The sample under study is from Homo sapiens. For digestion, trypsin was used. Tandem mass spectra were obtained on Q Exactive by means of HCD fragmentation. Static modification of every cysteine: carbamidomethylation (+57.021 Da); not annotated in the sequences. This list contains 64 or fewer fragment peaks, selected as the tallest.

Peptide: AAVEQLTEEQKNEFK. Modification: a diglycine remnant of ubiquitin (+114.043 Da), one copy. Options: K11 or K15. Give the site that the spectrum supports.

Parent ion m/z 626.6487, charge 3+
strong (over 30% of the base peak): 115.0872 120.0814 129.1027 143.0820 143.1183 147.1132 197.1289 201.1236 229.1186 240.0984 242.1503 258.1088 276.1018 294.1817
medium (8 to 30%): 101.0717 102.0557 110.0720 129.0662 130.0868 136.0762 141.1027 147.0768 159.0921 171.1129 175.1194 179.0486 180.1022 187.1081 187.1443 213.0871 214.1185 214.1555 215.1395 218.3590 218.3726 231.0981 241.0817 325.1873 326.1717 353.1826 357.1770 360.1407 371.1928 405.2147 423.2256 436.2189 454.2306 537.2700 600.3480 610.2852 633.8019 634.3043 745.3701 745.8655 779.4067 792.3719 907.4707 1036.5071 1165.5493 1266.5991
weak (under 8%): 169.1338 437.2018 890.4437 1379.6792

The signal assigned to y1 at 147.1132, y2 at 294.1817 and y3 at 423.2256 is compatible with K11 and not with K15. The modification sits at K11, so the peptide is AAVEQLTEEQK[GG]NEFK.

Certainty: 0.99
Identified fragments:
* 101.0717 = immonium Q
* 102.0557 = immonium E
* 115.0872 = a2
* 120.0814 = immonium F
* 129.1027 = y1-18
* 130.0868 = y1-17
* 143.0820 = b2
* 143.1183 = int AV-28
* 147.1132 = y1
* 171.1129 = int AV
* 187.1443 = int LT-28
* 197.1289 = int LT-18
* 201.1236 = int VE-28
* 213.0871 = int TE-18
* 214.1555 = a3
* 215.1395 = int LT
* 229.1186 = int VE
* 231.0981 = int TE
* 240.0984 = int EQ-18
* 242.1503 = b3
* 258.1088 = int EQ
* 294.1817 = y2
* 353.1826 = b4-18
* 357.1770 = int VEQ
* 360.1407 = int TEE
* 371.1928 = b4
* 405.2147 = y3-18
* 423.2256 = y3
* 537.2700 = y4
* 633.8019 = y9^2
* 634.3043 = y9^2 iso1
* 745.3701 = y11-18^2
* 745.8655 = y11-17^2
* 779.4067 = y5
* 890.4437 = y6-17
* 907.4707 = y6
* 1036.5071 = y7
* 1165.5493 = y8
* 1266.5991 = y9
* 1379.6792 = y10